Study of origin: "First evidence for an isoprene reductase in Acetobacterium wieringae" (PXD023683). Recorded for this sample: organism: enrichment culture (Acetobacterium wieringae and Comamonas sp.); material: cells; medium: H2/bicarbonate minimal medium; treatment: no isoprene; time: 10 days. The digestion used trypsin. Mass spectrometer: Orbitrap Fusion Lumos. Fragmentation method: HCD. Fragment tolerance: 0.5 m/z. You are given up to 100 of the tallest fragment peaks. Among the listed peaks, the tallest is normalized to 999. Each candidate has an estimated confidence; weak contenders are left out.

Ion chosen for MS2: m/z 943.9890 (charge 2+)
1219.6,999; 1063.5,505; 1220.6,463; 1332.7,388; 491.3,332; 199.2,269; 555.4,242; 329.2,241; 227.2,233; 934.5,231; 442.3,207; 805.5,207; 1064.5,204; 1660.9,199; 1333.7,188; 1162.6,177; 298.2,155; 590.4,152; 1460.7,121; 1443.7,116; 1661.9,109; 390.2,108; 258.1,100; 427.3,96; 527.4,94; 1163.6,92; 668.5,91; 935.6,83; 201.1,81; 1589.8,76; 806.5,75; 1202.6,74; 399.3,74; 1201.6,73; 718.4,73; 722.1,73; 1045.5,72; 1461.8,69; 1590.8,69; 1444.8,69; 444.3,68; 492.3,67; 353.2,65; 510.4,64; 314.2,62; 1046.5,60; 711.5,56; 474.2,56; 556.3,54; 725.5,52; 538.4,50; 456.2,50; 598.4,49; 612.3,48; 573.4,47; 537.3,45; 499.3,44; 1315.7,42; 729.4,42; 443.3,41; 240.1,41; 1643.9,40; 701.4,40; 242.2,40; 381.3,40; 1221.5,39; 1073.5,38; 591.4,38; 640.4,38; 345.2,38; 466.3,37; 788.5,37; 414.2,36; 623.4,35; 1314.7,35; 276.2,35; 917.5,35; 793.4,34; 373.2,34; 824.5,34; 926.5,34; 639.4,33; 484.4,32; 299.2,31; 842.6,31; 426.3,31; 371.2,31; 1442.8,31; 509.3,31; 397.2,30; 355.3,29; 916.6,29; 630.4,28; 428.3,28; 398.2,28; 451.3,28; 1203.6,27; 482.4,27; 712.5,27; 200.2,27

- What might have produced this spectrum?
  IIAEQLGVEESQVTNEK
How sure: 0.99

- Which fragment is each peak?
  a2 at 199.2, b2 at 227.2, y2-H2O at 258.1, y2 at 276.2, b3 at 298.2, y3-NH3 at 373.2, y3 at 390.2, a4 at 399.3, b4 at 427.3, b4 M+1 at 428.3, y4-NH3 at 474.2, y4 at 491.3, y4 M+1 at 492.3, a5 at 527.4, b5-H2O at 537.3, b5-NH3 at 538.4, b5 at 555.4, b5 M+1 at 556.3, y5 at 590.4, y5 M+1 at 591.4, a6 at 640.4, b6 at 668.5, y6-NH3 at 701.4, y6 at 718.4, b7 at 725.5, y7-NH3 at 788.5, y7 at 805.5, b8 at 824.5, y8-H2O at 916.6, y8-NH3 at 917.5, y8 at 934.5, y9-H2O at 1045.5, y9 at 1063.5, y9 M+1 at 1064.5, y10 at 1162.6, y10 M+1 at 1163.6, y11-H2O at 1201.6, y11-NH3 at 1202.6, y11-NH3 M+1 at 1203.6, y11 at 1219.6, y11 M+1 at 1220.6, y12-H2O at 1314.7, y12-NH3 at 1315.7, y12 at 1332.7, y12 M+1 at 1333.7, y13-H2O at 1442.8, y13-NH3 at 1443.7, y13-NH3 M+1 at 1444.8, y13 at 1460.7, y13 M+1 at 1461.8, y14 at 1589.8, y14 M+1 at 1590.8, y15-NH3 at 1643.9, y15 at 1660.9, y15 M+1 at 1661.9

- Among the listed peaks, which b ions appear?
  b2, b3, b4, b5, b6, b7 and b8.